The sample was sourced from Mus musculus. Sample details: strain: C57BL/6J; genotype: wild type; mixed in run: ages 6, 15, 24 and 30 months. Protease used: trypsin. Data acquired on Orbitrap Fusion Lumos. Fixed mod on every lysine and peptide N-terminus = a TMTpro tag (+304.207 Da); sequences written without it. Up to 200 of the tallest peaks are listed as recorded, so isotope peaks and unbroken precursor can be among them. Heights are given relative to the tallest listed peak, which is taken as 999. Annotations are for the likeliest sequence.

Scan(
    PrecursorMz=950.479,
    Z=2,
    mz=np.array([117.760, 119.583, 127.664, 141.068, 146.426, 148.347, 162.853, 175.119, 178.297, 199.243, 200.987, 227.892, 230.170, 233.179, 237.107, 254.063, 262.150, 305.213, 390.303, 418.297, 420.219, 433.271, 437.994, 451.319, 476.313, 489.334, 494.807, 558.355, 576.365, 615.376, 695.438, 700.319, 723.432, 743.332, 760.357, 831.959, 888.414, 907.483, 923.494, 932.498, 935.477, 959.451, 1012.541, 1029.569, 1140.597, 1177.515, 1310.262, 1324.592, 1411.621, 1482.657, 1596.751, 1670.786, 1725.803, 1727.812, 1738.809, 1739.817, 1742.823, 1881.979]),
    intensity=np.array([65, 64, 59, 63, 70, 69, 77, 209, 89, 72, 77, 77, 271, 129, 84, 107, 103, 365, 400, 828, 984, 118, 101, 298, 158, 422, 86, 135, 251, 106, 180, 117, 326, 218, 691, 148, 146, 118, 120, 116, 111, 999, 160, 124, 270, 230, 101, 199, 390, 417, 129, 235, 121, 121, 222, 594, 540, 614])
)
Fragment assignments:
175.119 y1
262.150 y2
305.213 cleaved tag
390.303 a1
418.297 b1
420.219 y4
489.334 b2
558.355 b3-18
576.365 b3
695.438 a4
723.432 b4
743.332 y7-17
760.357 y7
888.414 y8
923.494 b5-18
959.451 y9
1012.541 b6
1140.597 b7
1177.515 y10
1324.592 y11
1411.621 y12
1482.657 y13
ID: LASFW(diox)AQPQDASSR - fairly high
Mods: dioxidation on W5 | Elemental formula: C77[13C]7H127N21[15N]2O27 | Share of listed intensity explained: 59% | Bond coverage: 10 of 13 | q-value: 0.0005 | From protein: Acylglycerol kinase, mitochondrial (Agk, Q9ESW4) | Residues: 282-295 | Species: Mus musculus | Precursor neutral mass: 1898.943 Da